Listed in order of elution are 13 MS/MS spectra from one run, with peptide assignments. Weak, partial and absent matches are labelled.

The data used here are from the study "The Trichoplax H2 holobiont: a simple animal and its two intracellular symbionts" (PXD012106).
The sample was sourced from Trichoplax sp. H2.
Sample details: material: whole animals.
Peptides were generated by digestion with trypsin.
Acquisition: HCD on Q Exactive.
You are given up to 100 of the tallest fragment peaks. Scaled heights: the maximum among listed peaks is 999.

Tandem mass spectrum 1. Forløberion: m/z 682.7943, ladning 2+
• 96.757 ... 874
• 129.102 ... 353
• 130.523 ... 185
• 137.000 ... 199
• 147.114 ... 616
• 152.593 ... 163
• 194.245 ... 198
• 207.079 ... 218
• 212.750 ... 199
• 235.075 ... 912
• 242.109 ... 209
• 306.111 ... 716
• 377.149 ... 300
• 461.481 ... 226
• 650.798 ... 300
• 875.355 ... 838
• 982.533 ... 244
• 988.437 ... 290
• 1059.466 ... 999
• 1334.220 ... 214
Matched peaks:
129.102  y1-H2O
147.114  y1
207.079  a2
235.075  b2
306.111  b3
377.149  b4
650.798  prec-CH4SO²⁺
875.355  y7
988.437  y8
1059.466  y9
Possible identities: {"M(ox)SAAIDHSEMEK": 0.90}
Modified residues: oxidation on M1 | Explained intensity: 67% | Order not fixed by the main ion series: M1-S2, D6-E11

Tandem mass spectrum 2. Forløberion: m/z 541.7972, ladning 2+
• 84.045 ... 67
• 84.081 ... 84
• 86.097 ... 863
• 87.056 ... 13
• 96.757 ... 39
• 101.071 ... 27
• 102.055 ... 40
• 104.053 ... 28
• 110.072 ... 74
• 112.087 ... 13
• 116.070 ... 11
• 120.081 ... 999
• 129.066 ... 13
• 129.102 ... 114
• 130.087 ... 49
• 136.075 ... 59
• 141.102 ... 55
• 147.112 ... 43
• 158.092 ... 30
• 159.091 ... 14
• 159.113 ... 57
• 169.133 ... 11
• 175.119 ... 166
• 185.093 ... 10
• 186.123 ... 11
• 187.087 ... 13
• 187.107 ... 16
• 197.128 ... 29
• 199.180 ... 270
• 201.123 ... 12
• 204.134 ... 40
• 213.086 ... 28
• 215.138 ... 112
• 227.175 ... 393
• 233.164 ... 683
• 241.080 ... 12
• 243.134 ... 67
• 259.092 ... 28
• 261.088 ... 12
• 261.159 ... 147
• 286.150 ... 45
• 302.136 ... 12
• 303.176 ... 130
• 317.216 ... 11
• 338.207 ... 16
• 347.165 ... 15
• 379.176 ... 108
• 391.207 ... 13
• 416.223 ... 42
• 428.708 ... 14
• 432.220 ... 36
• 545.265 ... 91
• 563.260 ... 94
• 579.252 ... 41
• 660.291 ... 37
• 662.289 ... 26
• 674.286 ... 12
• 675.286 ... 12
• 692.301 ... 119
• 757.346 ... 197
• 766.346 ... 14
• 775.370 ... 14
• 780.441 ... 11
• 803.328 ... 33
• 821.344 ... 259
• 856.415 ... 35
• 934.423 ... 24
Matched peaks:
84.045  imm E-H2O
86.097  imm L/I
102.055  imm E
112.087  imm R-NH3
158.092  y1-NH3
175.119  y1
199.180  a2
227.175  b2
379.176  y7²⁺
416.223  y4
428.708  y8²⁺
545.265  y5
660.291  y6
757.346  y7
856.415  y8
Possible identities: {"LLVPDEGPSR": 0.99}
Modified residues: none | Explained intensity: 38% | Order not fixed by the main ion series: G7-S9

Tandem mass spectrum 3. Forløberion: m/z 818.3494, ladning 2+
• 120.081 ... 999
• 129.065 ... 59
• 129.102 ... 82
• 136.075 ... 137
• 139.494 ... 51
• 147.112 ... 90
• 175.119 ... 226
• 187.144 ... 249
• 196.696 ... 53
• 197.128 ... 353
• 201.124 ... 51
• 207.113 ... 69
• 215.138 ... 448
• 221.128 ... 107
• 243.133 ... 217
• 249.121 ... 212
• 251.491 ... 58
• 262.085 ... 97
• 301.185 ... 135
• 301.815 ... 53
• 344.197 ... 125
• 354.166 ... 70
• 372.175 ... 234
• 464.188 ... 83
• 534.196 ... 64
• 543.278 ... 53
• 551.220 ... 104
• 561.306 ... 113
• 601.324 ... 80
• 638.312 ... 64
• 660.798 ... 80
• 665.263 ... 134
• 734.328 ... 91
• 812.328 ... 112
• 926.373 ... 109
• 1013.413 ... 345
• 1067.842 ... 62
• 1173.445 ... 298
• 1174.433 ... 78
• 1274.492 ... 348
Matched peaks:
120.081  imm F
175.119  y1
187.144  a2
197.128  b2-H2O
215.138  b2
221.128  int(TF-CO)
249.121  int(TF)
262.085  int(TC(cam))
344.197  b3-H2O
464.188  y3
534.196  y4-NH3
551.220  y4
665.263  y5
812.328  y6
926.373  y7
1013.413  y8
1173.445  y9
1274.492  y10
Possible identities: {"LTFTC(cam)SNFNSC(cam)ER": 0.99}
Modified residues: carbamidomethylation on C5 and carbamidomethylation on C11 | Explained intensity: 69% | Order not fixed by the main ion series: L1-T2, C11-E12

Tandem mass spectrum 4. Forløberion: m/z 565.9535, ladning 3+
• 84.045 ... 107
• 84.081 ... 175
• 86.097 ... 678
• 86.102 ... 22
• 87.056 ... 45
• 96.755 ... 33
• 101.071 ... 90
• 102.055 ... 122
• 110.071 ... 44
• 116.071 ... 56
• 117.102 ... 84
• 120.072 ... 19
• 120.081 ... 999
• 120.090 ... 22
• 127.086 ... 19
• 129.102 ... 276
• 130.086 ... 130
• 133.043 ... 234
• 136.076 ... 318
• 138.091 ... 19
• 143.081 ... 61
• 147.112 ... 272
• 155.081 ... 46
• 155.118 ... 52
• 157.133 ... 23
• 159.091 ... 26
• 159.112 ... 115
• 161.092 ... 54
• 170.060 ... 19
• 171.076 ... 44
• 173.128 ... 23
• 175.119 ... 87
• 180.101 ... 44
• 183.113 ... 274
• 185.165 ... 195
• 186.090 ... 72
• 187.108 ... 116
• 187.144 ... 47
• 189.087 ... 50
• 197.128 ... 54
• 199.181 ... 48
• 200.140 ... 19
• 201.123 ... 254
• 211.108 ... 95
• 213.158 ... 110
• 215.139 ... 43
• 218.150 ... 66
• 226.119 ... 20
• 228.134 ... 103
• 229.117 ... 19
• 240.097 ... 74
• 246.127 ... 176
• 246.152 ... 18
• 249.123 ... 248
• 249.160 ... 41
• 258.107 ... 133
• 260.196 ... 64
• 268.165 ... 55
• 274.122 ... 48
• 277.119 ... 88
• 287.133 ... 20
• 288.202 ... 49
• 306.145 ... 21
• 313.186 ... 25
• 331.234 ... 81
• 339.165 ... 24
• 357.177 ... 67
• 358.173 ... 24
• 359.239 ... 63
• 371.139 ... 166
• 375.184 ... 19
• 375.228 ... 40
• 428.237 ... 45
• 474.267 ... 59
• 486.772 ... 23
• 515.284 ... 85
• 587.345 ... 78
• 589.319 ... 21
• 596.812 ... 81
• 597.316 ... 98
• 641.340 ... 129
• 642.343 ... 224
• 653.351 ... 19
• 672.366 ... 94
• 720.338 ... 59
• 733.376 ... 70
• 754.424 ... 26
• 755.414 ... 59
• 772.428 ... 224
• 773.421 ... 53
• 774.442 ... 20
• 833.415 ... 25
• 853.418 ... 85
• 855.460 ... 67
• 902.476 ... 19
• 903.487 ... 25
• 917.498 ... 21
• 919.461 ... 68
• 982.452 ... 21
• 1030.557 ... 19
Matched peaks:
84.045  imm Q-NH3
84.081  imm K-NH3
86.097  imm L/I
87.056  imm N
101.071  imm Q
120.081  imm F
129.102  y1-H2O
130.086  y1-NH3
136.076  imm Y
147.112  y1
226.119  int(APG)
287.133  b3
306.145  int(GFT)
358.173  b4
672.366  y6
755.414  y7-H2O
773.421  y7
919.461  y8-NH3
Possible identities: {"TGQAPGFTYTPSNINK": 0.85}
Modified residues: none | Explained intensity: 37% | Order not fixed by the main ion series: T1-Q3, P5-Y9, P11-N15

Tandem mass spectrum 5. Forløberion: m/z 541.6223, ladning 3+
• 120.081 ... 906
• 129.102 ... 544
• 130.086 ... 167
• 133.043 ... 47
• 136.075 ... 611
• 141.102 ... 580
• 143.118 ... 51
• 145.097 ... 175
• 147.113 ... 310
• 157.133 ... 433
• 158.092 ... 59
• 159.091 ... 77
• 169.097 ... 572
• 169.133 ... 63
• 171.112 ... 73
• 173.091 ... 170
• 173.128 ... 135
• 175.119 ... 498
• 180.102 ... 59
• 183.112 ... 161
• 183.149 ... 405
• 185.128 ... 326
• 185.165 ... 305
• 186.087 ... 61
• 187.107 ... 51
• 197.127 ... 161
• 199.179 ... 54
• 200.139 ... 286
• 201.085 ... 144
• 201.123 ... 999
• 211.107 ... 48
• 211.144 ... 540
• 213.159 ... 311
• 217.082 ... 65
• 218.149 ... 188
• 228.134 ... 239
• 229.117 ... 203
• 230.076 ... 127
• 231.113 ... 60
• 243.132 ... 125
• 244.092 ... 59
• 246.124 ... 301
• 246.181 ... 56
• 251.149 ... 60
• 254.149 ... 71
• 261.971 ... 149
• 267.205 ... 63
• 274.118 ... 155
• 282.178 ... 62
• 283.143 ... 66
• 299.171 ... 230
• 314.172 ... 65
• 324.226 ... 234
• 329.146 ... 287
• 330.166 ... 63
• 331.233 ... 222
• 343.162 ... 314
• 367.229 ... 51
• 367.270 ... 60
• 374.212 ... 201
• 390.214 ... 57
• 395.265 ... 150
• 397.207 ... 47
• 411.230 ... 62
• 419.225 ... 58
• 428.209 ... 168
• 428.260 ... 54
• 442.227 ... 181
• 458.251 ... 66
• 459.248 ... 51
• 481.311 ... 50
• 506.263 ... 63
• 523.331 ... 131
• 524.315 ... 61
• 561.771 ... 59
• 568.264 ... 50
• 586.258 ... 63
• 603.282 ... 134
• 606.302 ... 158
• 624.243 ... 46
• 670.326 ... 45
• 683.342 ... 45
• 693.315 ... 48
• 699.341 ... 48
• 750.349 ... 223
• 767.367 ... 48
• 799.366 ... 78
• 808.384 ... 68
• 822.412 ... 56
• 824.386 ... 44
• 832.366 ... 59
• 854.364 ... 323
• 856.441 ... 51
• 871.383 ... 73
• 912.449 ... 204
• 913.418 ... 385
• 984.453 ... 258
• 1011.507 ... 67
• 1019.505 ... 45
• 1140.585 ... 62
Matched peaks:
129.102  y1-H2O
130.086  y1-NH3
147.113  y1
157.133  a2
173.091  y4-NH3²⁺
185.128  b2
187.107  y2-NH3
299.171  b3
419.225  y5
506.263  y10²⁺
606.302  y12²⁺
670.326  y7
799.366  y8
912.449  y9
1011.507  y10
Possible identities: {"LANLAEVIENHGGTGK": 0.90}
Modified residues: none | Explained intensity: 17% | Order not fixed by the main ion series: L1-A2, A5-E6, N10-H11, G12-G15

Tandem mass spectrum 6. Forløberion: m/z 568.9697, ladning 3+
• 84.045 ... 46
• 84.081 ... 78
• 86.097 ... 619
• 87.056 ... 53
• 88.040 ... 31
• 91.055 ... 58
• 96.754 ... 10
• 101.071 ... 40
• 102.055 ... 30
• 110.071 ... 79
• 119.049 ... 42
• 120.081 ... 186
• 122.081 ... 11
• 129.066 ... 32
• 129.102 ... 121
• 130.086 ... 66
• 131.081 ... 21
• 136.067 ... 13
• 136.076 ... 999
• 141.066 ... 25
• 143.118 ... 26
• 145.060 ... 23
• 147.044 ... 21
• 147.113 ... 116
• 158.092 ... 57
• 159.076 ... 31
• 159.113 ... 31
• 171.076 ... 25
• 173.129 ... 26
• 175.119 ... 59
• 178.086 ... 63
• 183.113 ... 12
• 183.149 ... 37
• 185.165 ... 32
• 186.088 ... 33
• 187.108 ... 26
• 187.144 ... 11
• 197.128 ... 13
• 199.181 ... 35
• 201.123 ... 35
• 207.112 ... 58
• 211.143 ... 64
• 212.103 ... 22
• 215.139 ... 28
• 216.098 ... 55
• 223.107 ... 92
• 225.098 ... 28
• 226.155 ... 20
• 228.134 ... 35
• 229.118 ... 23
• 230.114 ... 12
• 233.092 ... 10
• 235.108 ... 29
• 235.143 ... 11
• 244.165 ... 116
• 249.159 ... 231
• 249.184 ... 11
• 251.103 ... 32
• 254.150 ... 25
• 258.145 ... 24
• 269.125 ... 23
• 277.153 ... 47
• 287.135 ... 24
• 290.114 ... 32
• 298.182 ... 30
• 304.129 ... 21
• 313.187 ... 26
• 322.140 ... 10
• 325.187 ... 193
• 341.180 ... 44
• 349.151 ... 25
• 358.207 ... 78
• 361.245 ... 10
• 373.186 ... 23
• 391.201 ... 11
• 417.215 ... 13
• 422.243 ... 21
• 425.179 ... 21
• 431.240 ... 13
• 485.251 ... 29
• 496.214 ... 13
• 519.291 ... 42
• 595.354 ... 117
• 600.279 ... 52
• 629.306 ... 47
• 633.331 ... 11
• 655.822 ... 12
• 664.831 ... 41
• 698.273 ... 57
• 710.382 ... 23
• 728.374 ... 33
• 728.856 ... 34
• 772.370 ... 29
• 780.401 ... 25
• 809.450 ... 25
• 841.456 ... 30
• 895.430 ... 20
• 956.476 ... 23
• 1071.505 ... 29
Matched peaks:
84.081  imm K-NH3
86.097  imm L/I
87.056  imm N
88.040  imm D
110.071  imm H
129.102  y1-H2O
130.086  y1-NH3
131.081  int(GT-CO)
136.076  imm Y
141.066  int(GT-H2O)
147.113  y1
158.092  int(NA-CO)
159.076  int(GT)
186.088  int(NA)
187.144  int(TL-CO)
197.128  int(TL-H2O)
207.112  int(AY-CO)
215.139  int(TL)
228.134  int(LN)
235.108  int(AY)
249.159  a2
277.153  b2
298.182  y5²⁺
304.129  int(YGT-H2O)
322.140  int(YGT)
349.151  int(NAY)
361.245  y3
373.186  b3-H2O
391.201  b3
595.354  y5
710.382  y6
809.450  y7
Possible identities: {"YLNAYGTLVDPHTIK": 0.99}
Modified residues: none | Explained intensity: 55% | Order not fixed by the main ion series: Y1-L2, A4-L8, P11-H12, T13-I14
Likely interfering peptide: YSGAASVDDLKDFYR [z=3] - y1 175.119, b2 251.103, y3 485.251, y4 600.279, y5 728.374, y6 841.456, y8 1071.505

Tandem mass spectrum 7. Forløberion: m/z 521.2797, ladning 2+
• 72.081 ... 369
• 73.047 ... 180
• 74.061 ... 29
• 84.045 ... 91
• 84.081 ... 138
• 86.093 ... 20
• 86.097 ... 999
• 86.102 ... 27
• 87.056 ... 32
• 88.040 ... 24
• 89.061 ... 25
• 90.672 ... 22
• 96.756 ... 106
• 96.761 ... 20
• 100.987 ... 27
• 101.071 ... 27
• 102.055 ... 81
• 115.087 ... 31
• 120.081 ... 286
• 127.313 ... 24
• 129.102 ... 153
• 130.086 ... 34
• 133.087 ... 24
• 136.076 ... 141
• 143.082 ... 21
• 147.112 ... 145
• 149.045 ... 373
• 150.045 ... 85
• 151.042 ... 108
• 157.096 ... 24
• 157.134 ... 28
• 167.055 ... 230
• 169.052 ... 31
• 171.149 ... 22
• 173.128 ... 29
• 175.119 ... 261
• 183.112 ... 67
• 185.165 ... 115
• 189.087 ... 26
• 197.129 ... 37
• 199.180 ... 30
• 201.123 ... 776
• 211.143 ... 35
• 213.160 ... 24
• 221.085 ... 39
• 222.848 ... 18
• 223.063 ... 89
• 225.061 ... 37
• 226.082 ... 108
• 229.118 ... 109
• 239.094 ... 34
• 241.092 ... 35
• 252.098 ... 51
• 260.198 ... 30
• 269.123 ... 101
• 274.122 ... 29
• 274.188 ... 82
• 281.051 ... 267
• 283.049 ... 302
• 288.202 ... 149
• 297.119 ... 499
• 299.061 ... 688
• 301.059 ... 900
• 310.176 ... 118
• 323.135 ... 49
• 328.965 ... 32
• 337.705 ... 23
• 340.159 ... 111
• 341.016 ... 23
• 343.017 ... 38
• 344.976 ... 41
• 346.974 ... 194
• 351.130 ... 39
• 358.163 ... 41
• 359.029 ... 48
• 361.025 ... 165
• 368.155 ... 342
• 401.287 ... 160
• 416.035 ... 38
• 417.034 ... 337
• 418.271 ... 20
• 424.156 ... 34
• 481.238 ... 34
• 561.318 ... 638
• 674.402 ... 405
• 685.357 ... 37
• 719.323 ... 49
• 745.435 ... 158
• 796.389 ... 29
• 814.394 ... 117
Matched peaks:
84.045  a1
86.097  imm L/I
87.056  imm N
101.071  imm Q
175.119  y1
226.082  b2
269.123  a3
288.202  y2
297.119  b3
337.705  y5²⁺
340.159  a4
351.130  b4-NH3
368.155  b4
401.287  y3
481.238  b5
561.318  y4
674.402  y5
745.435  y6
Possible identities: {"(pyro)-QNAALC(cam)LLR": 0.99}
Modified residues: cyclisation to pyroglutamate on the N-terminus and carbamidomethylation on C6 | Explained intensity: 34% | Order not fixed by the main ion series: Q1-N2

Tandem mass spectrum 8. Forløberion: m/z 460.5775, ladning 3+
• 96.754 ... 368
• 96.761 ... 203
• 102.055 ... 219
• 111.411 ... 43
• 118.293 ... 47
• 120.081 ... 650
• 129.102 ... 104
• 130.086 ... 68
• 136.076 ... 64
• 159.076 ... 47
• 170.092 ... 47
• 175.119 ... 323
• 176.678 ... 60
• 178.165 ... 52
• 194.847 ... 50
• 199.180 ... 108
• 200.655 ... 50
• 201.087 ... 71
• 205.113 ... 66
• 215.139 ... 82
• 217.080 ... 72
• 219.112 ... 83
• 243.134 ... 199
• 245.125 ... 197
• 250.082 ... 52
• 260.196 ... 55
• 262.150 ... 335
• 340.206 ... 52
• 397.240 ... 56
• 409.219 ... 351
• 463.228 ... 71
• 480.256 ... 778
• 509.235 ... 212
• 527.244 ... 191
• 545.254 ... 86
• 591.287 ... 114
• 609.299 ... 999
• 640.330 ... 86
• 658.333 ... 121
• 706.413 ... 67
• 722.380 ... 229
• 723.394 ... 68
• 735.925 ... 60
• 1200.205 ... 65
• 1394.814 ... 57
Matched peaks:
102.055  imm E
120.081  imm F
159.076  int(SA)
175.119  y1
201.087  int(EA)
205.113  y3²⁺
215.139  int(EI-CO)
217.080  int(SE)
219.112  int(AF)
243.134  int(EI)
245.125  y2-NH3
262.150  y2
409.219  y3
463.228  y4-NH3
480.256  y4
527.244  b6-H2O
545.254  b6
591.287  y5-H2O
609.299  y5
640.330  b7-H2O
658.333  b7
722.380  y6
Possible identities: {"LGSASEIIEAFSR": 0.99}
Modified residues: none | Explained intensity: 73% | Order not fixed by the main ion series: L1-E6

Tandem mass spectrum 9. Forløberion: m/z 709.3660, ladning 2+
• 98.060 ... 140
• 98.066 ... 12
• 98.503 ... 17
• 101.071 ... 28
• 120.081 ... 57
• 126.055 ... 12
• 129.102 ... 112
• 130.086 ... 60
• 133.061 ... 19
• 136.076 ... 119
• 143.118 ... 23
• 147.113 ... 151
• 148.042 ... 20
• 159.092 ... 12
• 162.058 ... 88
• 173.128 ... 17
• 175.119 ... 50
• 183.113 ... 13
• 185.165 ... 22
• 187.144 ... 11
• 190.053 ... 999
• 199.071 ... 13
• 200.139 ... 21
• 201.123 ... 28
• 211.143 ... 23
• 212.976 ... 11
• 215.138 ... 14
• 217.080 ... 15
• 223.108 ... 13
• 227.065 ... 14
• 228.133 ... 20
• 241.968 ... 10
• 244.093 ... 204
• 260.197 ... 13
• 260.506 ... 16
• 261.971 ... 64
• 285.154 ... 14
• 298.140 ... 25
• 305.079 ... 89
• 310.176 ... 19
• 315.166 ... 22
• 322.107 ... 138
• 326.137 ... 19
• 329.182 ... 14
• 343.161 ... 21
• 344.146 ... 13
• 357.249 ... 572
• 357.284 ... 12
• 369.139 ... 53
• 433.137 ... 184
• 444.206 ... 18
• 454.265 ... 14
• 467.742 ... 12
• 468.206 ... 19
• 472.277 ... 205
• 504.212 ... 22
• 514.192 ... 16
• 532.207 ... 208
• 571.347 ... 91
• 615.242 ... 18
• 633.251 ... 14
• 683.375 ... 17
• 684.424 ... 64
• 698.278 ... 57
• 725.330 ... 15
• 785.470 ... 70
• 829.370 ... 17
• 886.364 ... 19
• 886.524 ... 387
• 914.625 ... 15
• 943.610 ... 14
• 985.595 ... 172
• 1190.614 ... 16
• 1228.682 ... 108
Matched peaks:
101.071  imm Q
129.102  y1-H2O
130.086  y1-NH3
147.113  y1
162.058  a1
173.128  int(VT-CO)
183.113  int(VT-H2O)
187.144  int(TL-CO)
190.053  b1
200.139  int(QV-CO)
201.123  int(VT)
211.143  int(PL)
215.138  int(TL)
228.133  int(QV)
244.093  int(DQ)
260.197  y2
305.079  b2
329.182  int(QVT)
343.161  int(DQV)
357.249  y3
369.139  b3-CH4SO
433.137  b3
444.206  int(DQVT)
454.265  y4-H2O
468.206  b4-CH4SO
472.277  y4
504.212  a4
514.192  b4-H2O
532.207  b4
571.347  y5
615.242  b5-H2O
633.251  b5
684.424  y6
785.470  y7
829.370  b7-H2O
886.524  y8
985.595  y9
1228.682  y11
Possible identities: {"(ac)-M(ox)DQVTTLVDPLK": 0.99}
Modified residues: acetylation on the N-terminus and oxidation on M1 | Explained intensity: 79% | Order not fixed by the main ion series: none

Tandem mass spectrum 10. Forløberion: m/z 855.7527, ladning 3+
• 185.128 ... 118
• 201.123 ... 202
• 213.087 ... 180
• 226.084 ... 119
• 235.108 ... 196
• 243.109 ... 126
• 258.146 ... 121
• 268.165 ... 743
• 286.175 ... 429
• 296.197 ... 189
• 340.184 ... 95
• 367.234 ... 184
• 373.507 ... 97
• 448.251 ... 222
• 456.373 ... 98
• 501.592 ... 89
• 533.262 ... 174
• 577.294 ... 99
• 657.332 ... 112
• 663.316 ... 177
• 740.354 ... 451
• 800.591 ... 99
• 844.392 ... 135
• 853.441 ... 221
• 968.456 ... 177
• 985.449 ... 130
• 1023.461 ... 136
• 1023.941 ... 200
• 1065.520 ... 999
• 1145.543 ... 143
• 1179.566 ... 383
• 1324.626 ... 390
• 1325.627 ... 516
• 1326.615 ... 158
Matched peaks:
185.128  int(LA)
201.123  b2
213.087  int(DP)
243.109  int(QN)
296.197  b3-H2O
367.234  b4-H2O
448.251  y4
533.262  y9²⁺
577.294  y5
657.332  int(PFGLQN)
740.354  y6
853.441  y7
968.456  y8
1065.520  y9
1145.543  b11
1179.566  y10
Possible identities: {"ISLADTQDPFGLQNPDIYESVSR": 0.90}
Modified residues: none | Explained intensity: 50% | Order not fixed by the main ion series: I1-S2, L3-G11, L12-Q13, S20-R23

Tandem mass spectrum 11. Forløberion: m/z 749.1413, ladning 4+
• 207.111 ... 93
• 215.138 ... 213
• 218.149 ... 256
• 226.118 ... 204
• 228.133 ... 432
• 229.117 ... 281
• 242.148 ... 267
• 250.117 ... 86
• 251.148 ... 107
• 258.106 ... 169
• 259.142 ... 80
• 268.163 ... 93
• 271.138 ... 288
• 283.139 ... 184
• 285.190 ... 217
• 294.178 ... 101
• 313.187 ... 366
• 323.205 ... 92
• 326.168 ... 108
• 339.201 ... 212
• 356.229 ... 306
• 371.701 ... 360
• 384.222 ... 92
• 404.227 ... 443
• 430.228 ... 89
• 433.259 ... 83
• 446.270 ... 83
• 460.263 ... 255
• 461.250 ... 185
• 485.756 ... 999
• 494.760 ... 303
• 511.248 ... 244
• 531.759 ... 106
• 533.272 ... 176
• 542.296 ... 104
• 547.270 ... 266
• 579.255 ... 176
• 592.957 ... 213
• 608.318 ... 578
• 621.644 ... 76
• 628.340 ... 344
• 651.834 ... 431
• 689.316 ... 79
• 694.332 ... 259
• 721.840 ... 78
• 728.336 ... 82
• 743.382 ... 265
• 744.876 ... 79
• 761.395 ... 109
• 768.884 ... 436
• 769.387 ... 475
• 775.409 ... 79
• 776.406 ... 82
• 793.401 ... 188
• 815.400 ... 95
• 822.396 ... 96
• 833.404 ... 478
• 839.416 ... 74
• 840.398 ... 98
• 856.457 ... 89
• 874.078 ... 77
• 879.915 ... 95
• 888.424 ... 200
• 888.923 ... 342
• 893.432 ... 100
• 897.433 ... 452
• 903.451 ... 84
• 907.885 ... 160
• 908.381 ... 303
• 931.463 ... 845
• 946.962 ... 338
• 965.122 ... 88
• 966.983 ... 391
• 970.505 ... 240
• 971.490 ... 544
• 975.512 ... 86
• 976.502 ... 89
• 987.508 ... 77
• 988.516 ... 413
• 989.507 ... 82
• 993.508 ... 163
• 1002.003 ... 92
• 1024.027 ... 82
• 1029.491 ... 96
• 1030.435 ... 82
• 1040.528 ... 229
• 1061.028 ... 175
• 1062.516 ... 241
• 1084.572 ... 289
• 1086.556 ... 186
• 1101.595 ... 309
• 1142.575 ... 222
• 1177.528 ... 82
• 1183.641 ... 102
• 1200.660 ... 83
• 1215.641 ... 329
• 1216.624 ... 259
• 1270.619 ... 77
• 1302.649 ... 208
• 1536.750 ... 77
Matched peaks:
218.149  y2
228.133  b2
229.117  int(ID)
242.148  int(QI)
251.148  int(IH)
258.106  int(QE)
283.139  int(PGQ)
313.187  int(PSK)
323.205  b3-H2O
371.701  b7-H2O²⁺
404.227  y3
460.263  b4-H2O
461.250  b4-NH3
485.756  b9-H2O²⁺
494.760  b9²⁺
511.248  int(PGQID)
533.272  y4
542.296  b10-H2O²⁺
608.318  y10²⁺
628.340  y5-H2O
651.834  y11²⁺
743.382  b7-NH3
744.876  prec-NH3⁴⁺
768.884  y13²⁺
769.387  y13²⁺ isotope
833.404  y14²⁺
839.416  y22³⁺
856.457  b8-NH3
888.424  y15-H2O²⁺
888.923  y15-NH3²⁺
897.433  y15²⁺
903.451  y7
946.962  y16²⁺
970.505  b9-H2O
971.490  b9-NH3
988.516  b9
1061.028  y18²⁺
1084.572  b10-NH3
1101.595  b10
1183.641  b11-NH3
1200.660  b11
1215.641  y10
1302.649  y11
1536.750  y13
Possible identities: {"QVIHPGQIDIVQESFSPSKEQIEWAK": 0.99}
Modified residues: none | Explained intensity: 59% | Order not fixed by the main ion series: Q1-V2, I3-H4, P5-I8, S14-F15, P17-K19, E20-I22, A25-K26

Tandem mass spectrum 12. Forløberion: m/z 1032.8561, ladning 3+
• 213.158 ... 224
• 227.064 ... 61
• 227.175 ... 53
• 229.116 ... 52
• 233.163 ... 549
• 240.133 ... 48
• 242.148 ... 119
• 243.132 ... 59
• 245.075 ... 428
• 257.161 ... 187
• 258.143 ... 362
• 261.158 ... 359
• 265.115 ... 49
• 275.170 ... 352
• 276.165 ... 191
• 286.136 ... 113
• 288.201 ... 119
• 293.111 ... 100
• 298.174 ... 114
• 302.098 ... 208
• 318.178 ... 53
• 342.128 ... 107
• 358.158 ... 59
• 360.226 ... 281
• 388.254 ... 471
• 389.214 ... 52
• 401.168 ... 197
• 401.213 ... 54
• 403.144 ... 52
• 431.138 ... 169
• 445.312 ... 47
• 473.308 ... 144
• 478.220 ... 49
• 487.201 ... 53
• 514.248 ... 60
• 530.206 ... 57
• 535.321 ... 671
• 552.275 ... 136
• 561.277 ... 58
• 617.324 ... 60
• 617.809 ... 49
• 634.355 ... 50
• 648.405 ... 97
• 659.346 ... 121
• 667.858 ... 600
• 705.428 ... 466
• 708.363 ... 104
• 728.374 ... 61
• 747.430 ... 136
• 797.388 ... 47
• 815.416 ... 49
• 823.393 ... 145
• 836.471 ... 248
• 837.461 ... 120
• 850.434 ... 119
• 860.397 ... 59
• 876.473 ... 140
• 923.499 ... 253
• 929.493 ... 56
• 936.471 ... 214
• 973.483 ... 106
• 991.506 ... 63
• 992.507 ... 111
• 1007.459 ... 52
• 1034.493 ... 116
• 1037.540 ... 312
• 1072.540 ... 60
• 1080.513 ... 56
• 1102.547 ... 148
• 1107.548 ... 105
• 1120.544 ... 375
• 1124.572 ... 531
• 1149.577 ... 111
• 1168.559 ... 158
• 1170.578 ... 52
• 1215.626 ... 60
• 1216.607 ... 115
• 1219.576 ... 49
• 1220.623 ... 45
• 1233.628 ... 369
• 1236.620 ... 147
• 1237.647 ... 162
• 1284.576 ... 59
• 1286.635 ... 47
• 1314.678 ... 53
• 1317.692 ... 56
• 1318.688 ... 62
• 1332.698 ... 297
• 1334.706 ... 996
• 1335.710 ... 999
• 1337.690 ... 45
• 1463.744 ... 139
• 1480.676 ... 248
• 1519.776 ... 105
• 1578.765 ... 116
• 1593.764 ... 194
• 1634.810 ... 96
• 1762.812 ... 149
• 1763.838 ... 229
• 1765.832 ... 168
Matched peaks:
213.158  int(IV)
227.064  int(ED-H2O)
233.163  a2
242.148  int(LQ)
243.132  int(LE)
245.075  int(ED)
257.161  y2-H2O
258.143  y2-NH3
261.158  b2
275.170  y2
286.136  int(VGE)
298.174  int(PLS)
302.098  int(GED)
318.178  int(GLF)
342.128  int(DEP)
358.158  int(LED)
388.254  y3
389.214  int(FLQ)
401.168  int(VGED)
401.213  b4-H2O
431.138  int(GEDE)
487.201  int(LEDE)
535.321  y4
617.324  b11²⁺
634.355  b6
648.405  y5
659.346  y12-NH3²⁺
667.858  y12²⁺
705.428  y6
747.430  b7
836.471  y7
876.473  b8
923.499  y8
973.483  b9-H2O
991.506  b9
1037.540  y9
1102.547  b10-H2O
1107.548  y10-NH3
1120.544  b10
1124.572  y10
1215.626  b11-H2O
1216.607  b11-NH3
1220.623  y11-NH3
1233.628  b11
1237.647  y11
1314.678  b12-H2O
1317.692  y12-NH3
1318.688  y12-NH3 isotope
1332.698  b12
1334.706  y12
1335.710  y12 isotope
1463.744  y13
1578.765  y14
1762.812  b16
Possible identities: {"IFSASKLEDEIVGEDEPLSNSMGLFLQK": 0.99}
Modified residues: none | Explained intensity: 73% | Order not fixed by the main ion series: I1-F2, S3-K6, G13-E14, Q27-K28

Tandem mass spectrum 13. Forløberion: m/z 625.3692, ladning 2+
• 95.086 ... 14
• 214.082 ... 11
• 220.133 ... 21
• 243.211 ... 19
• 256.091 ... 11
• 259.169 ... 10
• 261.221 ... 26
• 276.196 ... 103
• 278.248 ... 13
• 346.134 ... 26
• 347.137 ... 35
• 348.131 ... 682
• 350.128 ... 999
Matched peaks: none made
Possible identities: unknown